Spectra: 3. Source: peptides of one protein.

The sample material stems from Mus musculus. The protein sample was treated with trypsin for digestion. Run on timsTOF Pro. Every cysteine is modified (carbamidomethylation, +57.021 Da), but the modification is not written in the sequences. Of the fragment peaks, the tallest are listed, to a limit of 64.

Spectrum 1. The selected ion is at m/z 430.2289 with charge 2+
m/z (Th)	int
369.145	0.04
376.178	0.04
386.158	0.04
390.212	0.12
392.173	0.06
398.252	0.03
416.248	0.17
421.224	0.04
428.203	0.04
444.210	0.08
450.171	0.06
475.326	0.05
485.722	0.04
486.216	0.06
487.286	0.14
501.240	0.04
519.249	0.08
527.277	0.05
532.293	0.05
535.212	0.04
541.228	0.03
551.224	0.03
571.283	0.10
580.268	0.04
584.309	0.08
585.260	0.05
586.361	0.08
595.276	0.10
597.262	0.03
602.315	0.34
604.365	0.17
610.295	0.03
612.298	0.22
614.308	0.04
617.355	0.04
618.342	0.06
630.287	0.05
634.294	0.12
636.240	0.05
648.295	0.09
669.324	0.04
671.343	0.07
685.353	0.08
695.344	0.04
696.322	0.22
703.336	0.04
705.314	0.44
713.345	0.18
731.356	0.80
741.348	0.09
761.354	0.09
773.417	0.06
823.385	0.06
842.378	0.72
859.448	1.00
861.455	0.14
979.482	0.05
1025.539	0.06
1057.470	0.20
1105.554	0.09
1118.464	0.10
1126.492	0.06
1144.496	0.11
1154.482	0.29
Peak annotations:
y4	416.248
prec-H2O++	421.224
b4	444.210
y5	487.286
y6-H2O	584.309
b6-NH3	595.276
y6	602.315
b6	612.298
a7	685.353
b7-NH3	696.322
b7	713.345
y7	731.356
prec	859.448
Likeliest peptide: KEDAPATK (confidence 0.99)

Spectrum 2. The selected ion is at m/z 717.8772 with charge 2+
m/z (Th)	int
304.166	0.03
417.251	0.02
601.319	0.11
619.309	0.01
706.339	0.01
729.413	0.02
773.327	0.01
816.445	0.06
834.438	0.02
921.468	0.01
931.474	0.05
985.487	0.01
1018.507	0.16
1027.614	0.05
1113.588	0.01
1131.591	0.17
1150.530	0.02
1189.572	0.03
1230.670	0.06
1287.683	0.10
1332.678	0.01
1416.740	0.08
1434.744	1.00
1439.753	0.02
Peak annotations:
b3	304.166
b4	417.251
y5	601.319
b6	619.309
b7	706.339
y6	729.413
y7	816.445
b8	834.438
y9	1018.507
y10-H2O	1113.588
y10	1131.591
b11	1189.572
y11	1230.670
y12	1287.683
prec	1434.744
Likeliest peptide: FGVLSDSKPEEVK (confidence 0.99)

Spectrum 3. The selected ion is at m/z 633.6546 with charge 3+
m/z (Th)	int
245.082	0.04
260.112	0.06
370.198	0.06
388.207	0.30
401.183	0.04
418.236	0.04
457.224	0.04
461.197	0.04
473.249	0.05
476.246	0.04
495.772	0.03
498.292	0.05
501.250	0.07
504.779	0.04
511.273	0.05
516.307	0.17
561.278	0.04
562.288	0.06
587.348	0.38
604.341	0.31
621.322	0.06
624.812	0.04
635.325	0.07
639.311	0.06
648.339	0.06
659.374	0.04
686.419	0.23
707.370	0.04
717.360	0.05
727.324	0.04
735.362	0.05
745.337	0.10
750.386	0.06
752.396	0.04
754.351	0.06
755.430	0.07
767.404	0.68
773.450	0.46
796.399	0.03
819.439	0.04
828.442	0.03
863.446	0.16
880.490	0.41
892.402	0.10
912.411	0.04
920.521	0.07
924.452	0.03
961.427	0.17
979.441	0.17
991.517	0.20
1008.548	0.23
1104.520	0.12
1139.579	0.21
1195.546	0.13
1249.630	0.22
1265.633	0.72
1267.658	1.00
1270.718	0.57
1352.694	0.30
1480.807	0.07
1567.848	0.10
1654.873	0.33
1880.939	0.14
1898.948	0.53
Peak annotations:
y10-NH3++	495.772
y5	516.307
y6	587.348
y7	686.419
b7-H2O	727.324
b7	745.337
y8-H2O	755.430
y8	773.450
b15-NH3++	796.399
y16-NH3++	819.439
b8	892.402
y9	920.521
b9-H2O	961.427
b9	979.441
b11-H2O	1195.546
y13	1352.694
y14	1480.807
y15	1567.848
y16	1654.873
prec	1898.948
Likeliest peptide: DESSKPTFSFSVAKPSGK (confidence 0.99)

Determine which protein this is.
Nuclear pore complex protein Nup153 (Nup153, E9Q3G8).

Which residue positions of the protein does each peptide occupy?
FGVLSDSKPEEVK (950-962), KEDAPATK (1061-1068), DESSKPTFSFSVAKPSGK (1132-1149).

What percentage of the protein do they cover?
3% (39 of 1462 residues).